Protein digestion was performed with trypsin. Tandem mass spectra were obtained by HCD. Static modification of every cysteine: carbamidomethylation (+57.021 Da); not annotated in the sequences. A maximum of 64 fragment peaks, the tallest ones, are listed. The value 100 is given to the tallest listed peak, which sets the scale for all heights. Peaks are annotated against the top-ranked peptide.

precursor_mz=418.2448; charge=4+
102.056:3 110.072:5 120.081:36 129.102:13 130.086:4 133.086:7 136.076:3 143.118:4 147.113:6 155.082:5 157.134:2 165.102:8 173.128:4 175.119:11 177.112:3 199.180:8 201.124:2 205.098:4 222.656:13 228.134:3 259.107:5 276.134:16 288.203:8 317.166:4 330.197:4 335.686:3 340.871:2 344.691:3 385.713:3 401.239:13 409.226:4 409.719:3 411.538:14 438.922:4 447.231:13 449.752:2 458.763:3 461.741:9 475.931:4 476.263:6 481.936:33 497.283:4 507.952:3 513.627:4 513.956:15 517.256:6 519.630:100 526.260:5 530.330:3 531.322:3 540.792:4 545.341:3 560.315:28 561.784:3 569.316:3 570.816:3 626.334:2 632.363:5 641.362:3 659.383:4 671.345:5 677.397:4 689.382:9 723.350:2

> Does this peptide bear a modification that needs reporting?
Negative.

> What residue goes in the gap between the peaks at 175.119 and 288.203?
Here the gap is 113.084, a match for leucine or isoleucine (L/I) with its residue mass of 113.084.

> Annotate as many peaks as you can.
519.630 is y12^3, 481.936 is y11^3, 175.119 is y1, 288.203 is y2, 199.180 is a2, 330.197 is y5^2, 438.922 is y10^3, 659.383 is y5, 102.056 is imm(E), 458.763 is y7^2, 385.713 is y6-H2O^2, 545.341 is y4

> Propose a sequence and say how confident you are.
* ILERLEKENKELR, probability 0.99

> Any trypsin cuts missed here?
3 missed, following R4, K7 and K10.

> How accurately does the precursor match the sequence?
Error -1.3 ppm vs. calculated m/z 418.2453.

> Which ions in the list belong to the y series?
y1, y2, y4, y5, y7, y10, y11 and y12.

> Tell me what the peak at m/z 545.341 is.
m/z 545.341: y4, the last 4 residues (KELR), charge 1+.